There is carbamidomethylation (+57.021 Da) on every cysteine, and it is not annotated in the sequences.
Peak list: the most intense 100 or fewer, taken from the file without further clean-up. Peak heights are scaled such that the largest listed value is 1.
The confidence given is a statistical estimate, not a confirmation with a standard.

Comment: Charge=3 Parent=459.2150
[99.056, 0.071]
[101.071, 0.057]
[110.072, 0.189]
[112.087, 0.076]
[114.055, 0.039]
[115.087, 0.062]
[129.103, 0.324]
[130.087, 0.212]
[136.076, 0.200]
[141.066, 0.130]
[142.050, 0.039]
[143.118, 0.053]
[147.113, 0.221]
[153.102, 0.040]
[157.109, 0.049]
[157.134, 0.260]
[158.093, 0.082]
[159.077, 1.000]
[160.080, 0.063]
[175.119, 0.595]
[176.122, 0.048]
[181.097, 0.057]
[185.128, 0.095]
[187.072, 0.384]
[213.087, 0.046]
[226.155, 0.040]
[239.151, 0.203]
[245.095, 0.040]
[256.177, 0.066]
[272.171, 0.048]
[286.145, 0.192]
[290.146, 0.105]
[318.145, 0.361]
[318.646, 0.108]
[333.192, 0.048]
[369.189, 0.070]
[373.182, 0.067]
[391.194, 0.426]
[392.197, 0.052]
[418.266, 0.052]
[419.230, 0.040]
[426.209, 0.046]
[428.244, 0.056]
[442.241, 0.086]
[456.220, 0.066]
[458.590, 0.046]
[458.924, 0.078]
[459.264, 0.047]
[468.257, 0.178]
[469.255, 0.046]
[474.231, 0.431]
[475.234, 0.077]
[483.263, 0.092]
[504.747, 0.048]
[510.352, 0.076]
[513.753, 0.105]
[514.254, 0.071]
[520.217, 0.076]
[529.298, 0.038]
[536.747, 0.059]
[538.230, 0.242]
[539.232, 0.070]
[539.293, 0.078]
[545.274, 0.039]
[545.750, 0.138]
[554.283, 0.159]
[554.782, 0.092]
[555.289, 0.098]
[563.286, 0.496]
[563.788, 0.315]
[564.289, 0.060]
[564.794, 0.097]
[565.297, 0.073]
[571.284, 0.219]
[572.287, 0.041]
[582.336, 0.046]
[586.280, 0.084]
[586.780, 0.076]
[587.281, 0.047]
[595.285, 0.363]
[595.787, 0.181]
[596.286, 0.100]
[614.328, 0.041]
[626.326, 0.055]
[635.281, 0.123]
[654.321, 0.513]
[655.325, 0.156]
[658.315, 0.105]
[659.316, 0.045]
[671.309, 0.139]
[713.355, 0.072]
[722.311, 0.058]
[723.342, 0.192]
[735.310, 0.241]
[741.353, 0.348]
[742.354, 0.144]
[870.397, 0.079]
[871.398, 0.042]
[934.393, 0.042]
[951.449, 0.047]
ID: DAVRPDSPM(ox)TDR [0.99]
Modified residues: oxidation on M9; Elemental formula: C54H90N18O22S; Calculated mass: 1374.6198 Da; Explained intensity: 70%; Observed mass: 1374.623 Da
Annotation: 112.087 = immonium R-NH3 | 157.109 = y1-H2O | 158.093 = y1-NH3 | 159.077 = a2 | 160.080 = a2 M+1 | 175.119 = y1 | 176.122 = y1 M+1 | 187.072 = b2 | 213.087 = internal-PD | 245.095 = internal-PM(ox) | 256.177 = internal-VR | 286.145 = y5-CH4SO^2 | 290.146 = y2 | 318.145 = y5^2 | 318.646 = y5^2 M+1 | 369.189 = internal-RPD | 373.182 = y3-H2O | 391.194 = y3 | 392.197 = y3 M+1 | 442.241 = b4 | 456.220 = internal-RPDS | 468.257 = internal-VRPD | 474.231 = y4-CH4SO | 475.234 = y4-CH4SO M+1 | 513.753 = y9-CH4SO^2 | 514.254 = y9-CH4SO^2 M+1 | 520.217 = y4-H2O | 536.747 = y9-H2O^2 | 538.230 = y4 | 539.232 = y4 M+1 | 539.293 = b5 | 545.750 = y9^2 | 563.286 = y10-CH4SO^2 | 563.788 = y10-CH4SO^2 M+1 | 564.289 = y10-CH4SO^2 M+2 | 571.284 = y5-CH4SO | 572.287 = y5-CH4SO M+1 | 586.280 = y10-H2O^2 | 586.780 = y10-H2O^2 M+1 | 587.281 = y10-H2O^2 M+2 | 595.285 = y10^2 | 595.787 = y10^2 M+1 | 596.286 = y10^2 M+2 | 626.326 = a6 | 635.281 = y5 | 654.321 = b6 | 655.325 = b6 M+1 | 658.315 = y6-CH4SO | 659.316 = y6-CH4SO M+1 | 713.355 = a7 | 722.311 = y6 | 723.342 = b7-H2O | 741.353 = b7 | 742.354 = b7 M+1 | 870.397 = y8-CH4SO | 871.398 = y8-CH4SO M+1 | 934.393 = y8

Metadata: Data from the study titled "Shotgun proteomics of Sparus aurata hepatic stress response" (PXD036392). In terms of species, the sample is from Sparus aurata. The digesting enzyme was trypsin. For these measurements the instrument was Q Exactive.